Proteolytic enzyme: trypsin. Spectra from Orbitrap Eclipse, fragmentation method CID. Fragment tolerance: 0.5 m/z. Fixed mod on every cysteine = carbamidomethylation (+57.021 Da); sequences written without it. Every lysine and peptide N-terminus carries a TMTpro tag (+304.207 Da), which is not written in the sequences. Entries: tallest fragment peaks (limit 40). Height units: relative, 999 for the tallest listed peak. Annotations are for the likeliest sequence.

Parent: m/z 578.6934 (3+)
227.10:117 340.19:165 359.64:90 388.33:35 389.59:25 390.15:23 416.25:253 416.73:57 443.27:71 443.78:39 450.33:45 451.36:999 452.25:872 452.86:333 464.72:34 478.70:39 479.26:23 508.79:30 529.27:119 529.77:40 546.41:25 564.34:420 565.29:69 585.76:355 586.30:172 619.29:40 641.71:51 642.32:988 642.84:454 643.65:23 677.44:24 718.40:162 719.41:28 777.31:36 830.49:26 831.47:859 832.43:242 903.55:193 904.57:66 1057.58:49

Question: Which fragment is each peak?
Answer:
y1 +K: 451.36
y2 +L: 564.34
y3 +L: 677.44
y5 +PE: 903.55
y6++ +L: 508.79
b3 +GEQ: 619.29
b4 +V: 718.40
b4++: 359.64
b5 +L: 831.47
b5++: 416.25
b6++ +P: 464.72
b7 +E: 1057.58
b7++: 529.27
b8++ +L: 585.76
b9++ +L: 642.32
y2-H2O: 546.41
y5-H2O++: 443.27
y2 isotope: 565.29
b4 isotope: 719.41
b5 isotope: 832.43
y5 isotope: 904.57

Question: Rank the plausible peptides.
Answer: GEQVLPELLK
ID confidence: 0.99

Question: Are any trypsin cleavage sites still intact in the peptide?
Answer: Zero missed sites.

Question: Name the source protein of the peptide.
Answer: Putative penicillin acylase (KY5_1558c, A0A291Q500), residues 734 to 743.

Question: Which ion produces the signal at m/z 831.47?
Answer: For m/z 831.47, the assignment is b5: the first 5 residues (GEQVL), charge 1+.